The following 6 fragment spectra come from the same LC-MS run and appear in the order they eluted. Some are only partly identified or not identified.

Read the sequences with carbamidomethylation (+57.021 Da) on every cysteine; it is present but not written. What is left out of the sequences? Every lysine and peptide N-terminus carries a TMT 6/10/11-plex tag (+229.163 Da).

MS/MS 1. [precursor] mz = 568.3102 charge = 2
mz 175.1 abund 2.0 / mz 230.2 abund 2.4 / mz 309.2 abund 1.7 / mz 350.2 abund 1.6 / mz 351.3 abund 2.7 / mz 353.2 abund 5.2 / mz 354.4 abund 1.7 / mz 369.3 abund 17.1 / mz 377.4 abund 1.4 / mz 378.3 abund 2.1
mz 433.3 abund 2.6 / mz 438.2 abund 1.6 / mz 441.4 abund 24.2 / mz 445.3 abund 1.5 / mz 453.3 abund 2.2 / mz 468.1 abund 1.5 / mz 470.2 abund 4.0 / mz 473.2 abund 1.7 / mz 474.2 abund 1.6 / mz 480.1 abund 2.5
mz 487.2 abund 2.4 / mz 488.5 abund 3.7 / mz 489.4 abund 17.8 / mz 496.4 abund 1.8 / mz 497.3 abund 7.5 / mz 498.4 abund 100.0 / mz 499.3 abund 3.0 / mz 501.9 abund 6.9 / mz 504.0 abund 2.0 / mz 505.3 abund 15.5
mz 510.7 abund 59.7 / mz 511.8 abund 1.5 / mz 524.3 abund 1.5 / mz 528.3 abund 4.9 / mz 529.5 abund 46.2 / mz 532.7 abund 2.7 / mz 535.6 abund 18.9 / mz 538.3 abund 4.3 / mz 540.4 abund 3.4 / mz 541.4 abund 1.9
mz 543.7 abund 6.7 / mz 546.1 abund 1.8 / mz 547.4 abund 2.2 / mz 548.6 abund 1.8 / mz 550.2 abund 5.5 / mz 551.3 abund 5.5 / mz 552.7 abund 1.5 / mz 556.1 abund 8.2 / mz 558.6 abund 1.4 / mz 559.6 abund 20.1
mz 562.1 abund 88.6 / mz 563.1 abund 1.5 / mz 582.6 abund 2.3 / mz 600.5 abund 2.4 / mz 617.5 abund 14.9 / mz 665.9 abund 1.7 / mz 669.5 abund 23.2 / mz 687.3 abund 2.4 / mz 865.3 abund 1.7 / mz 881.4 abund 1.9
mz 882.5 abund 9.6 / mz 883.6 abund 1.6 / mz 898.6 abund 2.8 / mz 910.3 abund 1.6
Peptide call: S(ph)IRTPPR
Probability: 0.20
Runners-up: SIRT(ph)PPR (prob. 0.10)
Same sequence; the site is what is uncertain.
Annotation (top candidate): {"470.2": "y4", "351.3": "y3-H2O", "453.3": "y4-NH3", "669.5": "b4-H3PO4", "369.3": "y3 or a1", "559.6": "precursor-H2O++"}

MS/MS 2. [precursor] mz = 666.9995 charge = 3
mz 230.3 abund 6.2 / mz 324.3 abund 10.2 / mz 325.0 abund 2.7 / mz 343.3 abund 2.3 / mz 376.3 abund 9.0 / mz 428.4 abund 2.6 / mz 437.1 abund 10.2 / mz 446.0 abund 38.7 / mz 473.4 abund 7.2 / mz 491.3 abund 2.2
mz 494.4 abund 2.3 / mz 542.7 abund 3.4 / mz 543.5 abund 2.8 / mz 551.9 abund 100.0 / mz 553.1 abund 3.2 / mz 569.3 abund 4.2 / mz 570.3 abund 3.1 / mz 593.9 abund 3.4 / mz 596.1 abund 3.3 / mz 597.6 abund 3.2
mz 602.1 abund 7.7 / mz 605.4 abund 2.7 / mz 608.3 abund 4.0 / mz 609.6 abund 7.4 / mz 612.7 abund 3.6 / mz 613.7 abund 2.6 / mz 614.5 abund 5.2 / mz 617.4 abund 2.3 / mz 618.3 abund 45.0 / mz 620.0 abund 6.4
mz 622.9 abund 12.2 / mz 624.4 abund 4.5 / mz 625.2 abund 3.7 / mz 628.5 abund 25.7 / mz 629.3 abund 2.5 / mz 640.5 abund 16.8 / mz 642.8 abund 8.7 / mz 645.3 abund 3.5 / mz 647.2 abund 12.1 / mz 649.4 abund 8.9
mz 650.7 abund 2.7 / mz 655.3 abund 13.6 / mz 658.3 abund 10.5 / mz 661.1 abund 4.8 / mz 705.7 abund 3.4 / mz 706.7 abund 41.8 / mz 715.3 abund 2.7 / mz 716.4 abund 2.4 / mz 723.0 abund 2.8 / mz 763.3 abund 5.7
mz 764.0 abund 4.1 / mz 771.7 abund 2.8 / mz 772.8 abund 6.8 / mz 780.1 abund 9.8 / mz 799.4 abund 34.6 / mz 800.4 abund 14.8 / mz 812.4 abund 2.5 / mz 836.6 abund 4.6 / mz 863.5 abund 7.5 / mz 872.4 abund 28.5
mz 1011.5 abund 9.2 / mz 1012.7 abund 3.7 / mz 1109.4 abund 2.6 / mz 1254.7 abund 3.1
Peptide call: INSTAT(ph)PDQDRDK
Probability: 0.95
Calculated monoisotopic mass: 1997.9825 Da
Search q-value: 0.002
Annotation: {"376.3": "y1 +K", "491.3": "y2 +D", "647.2": "y3 +R", "324.3": "y3++", "446.0": "y5++ +QD", "551.9": "y7++ +PD", "642.8": "y8++ +T(ph)", "343.3": "b1 +I", "645.3": "b4 +NST", "1109.4": "b8", "812.4": "b12++", "473.4": "y2-H2O", "872.4": "y5-H2O", "723.0": "y11-H3PO4++", "780.1": "y12-H3PO4++", "799.4": "b6-H3PO4", "1011.5": "b8-H3PO4", "1254.7": "b10-H3PO4", "800.4": "b6-H3PO4 M+1", "1012.7": "b8-H3PO4 M+1"}

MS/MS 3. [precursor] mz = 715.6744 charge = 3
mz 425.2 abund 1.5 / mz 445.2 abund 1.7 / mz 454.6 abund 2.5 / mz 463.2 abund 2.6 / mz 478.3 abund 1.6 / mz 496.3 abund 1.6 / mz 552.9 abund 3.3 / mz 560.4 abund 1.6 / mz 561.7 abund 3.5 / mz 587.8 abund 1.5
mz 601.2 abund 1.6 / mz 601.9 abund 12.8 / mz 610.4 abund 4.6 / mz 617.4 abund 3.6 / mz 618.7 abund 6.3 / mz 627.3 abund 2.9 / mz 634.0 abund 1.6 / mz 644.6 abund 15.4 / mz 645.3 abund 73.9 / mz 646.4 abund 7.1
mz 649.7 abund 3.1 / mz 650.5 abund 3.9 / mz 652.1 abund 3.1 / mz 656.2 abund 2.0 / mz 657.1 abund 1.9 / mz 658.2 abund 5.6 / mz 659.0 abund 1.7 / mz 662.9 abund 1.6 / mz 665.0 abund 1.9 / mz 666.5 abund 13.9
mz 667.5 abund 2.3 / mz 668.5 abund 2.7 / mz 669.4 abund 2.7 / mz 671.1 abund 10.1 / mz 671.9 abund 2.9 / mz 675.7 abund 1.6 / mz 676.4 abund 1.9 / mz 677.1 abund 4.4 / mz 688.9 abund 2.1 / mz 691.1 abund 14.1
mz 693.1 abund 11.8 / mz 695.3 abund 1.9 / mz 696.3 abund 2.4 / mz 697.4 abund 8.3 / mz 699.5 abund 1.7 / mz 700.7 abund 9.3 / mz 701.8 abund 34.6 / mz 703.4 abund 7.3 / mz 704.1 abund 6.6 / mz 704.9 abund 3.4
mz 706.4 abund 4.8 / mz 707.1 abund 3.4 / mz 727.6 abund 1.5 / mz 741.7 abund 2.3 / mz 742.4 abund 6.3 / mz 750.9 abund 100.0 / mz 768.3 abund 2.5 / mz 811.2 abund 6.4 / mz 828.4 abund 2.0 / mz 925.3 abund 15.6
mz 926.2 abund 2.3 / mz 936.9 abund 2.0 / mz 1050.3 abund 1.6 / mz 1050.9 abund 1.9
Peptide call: SQTVPS(ph)PTINNSGQYSR
Probability: 0.90
Runners-up: SQTVPSPT(ph)INNSGQYSR (prob. 0.05)
Same sequence; the site is what is uncertain.
Calculated monoisotopic mass: 2144.0102 Da
Annotation (top candidate): {"697.4": "y6", "925.3": "y8 +NN", "463.2": "y8++", "750.9": "y13++", "645.3": "b4", "742.4": "b5 +P", "627.3": "b4-H2O", "601.9": "b9-H2O++", "936.9": "b16-H3PO4++", "701.8": "y13-H3PO4++ or y12++", "646.4": "b4 M+1", "926.2": "y8 M+1"}

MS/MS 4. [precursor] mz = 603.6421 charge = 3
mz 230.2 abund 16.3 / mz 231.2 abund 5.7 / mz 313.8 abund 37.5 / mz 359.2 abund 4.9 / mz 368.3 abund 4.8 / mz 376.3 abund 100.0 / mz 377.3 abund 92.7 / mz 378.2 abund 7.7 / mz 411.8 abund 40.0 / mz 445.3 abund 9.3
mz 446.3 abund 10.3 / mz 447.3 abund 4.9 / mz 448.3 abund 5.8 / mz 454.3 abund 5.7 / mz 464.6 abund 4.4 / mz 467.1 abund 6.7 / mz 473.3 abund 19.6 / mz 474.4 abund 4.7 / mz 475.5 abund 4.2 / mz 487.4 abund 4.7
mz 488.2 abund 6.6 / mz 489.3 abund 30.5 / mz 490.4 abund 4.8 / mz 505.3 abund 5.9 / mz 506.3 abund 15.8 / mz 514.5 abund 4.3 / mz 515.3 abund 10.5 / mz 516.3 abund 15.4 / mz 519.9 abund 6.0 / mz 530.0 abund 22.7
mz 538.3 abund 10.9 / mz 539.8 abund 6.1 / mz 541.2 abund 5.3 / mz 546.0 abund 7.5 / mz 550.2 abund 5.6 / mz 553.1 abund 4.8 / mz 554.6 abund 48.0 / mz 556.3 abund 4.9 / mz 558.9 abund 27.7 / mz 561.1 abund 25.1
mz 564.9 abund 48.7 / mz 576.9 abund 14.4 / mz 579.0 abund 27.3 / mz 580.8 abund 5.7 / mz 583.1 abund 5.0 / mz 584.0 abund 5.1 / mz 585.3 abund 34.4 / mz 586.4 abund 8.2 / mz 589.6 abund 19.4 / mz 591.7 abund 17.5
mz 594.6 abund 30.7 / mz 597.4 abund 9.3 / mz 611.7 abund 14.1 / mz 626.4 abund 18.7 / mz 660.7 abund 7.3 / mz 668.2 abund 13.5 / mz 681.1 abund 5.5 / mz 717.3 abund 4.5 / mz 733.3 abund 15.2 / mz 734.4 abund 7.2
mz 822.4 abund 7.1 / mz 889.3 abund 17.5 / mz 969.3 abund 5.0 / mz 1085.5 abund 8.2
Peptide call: ESSGT(ph)SEPVHLK
Probability: 0.60
Runners-up: ESS(ph)GTSEPVHLK (prob. 0.25); ESSGTS(ph)EPVHLK (prob. 0.10); ES(ph)SGTSEPVHLK (prob. 0.05)
Same sequence; the site is what is uncertain.
Annotation (top candidate): {"376.3": "y1 +K", "489.3": "y2 +L", "626.4": "y3 +H", "313.8": "y3++", "822.4": "y5 +PV", "411.8": "y5++", "519.9": "y7++ +SE", "446.3": "b2 +ES", "515.3": "b3-H2O", "889.3": "b7-H3PO4", "445.3": "b7-H3PO4++", "1085.5": "b9-H3PO4", "611.7": "b10-H3PO4++", "668.2": "b11-H3PO4++", "505.3": "a3", "490.4": "y2 M+1"}

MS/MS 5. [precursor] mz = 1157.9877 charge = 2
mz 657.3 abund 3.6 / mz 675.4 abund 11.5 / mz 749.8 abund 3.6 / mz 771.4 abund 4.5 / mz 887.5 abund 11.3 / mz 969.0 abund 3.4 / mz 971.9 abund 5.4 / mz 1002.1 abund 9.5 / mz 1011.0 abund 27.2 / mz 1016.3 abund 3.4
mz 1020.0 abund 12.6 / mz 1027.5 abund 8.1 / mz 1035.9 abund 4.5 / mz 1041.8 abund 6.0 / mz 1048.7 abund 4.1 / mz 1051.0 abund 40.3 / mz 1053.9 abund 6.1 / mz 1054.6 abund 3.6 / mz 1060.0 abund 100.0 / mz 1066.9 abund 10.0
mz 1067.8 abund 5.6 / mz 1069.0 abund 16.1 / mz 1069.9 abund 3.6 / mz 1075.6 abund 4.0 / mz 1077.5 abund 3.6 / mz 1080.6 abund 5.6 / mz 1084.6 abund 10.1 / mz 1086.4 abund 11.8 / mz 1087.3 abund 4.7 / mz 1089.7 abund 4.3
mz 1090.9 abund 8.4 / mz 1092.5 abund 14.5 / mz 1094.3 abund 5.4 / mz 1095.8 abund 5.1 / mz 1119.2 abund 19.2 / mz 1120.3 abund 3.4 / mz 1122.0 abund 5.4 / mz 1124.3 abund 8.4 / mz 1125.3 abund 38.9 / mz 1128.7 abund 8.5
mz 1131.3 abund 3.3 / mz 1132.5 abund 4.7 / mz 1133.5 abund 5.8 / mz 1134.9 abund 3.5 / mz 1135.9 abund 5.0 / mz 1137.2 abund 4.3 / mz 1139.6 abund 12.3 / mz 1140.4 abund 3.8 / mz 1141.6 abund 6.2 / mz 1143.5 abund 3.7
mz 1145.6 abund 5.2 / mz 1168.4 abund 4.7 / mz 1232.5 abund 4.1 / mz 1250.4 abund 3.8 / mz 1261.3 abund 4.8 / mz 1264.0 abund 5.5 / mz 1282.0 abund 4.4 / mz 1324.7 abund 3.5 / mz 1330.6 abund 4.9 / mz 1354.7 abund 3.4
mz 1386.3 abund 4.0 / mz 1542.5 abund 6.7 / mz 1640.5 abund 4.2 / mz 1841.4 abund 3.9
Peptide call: no peptide assigned

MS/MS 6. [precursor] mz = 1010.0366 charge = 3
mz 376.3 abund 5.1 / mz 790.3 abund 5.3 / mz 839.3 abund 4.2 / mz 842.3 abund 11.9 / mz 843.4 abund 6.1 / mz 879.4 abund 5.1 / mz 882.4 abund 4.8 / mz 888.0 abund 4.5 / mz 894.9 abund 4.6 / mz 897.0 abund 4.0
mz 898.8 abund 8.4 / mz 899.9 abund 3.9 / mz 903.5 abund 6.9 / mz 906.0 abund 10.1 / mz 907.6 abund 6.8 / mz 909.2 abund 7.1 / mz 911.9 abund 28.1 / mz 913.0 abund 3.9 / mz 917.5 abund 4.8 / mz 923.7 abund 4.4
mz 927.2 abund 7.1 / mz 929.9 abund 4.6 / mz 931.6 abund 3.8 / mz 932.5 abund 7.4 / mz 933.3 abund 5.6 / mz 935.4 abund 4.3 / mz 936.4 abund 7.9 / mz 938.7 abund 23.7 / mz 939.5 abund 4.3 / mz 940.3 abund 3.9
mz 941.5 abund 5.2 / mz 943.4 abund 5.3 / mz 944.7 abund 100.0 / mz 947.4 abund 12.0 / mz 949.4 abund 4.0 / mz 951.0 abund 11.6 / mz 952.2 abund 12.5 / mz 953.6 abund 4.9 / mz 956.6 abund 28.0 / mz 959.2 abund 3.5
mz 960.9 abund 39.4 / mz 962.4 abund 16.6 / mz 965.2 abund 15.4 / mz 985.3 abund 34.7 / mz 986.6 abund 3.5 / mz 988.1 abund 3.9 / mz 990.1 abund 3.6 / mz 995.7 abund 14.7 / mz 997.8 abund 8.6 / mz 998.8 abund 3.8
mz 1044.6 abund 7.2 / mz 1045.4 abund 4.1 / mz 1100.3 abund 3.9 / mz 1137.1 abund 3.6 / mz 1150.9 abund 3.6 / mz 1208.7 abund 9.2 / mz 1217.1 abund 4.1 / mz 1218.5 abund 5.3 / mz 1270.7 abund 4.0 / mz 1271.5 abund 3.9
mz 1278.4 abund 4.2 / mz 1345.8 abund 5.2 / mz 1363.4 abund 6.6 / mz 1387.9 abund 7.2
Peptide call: unidentified

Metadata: The material is from Homo sapiens. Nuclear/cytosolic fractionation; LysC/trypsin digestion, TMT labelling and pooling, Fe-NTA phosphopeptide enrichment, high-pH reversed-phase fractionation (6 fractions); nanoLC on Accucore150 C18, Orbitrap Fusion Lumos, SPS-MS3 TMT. Conditions of this sample: strain: HEK293T; material: cells; extract: phosphopeptide enrichment (Fe-NTA); fraction: 4. Digestion protease: trypsin. The peptide ions were fragmented by CID; the mass spectrometer was Orbitrap Fusion Lumos. The fragment scans are low resolution (about ±0.5 m/z).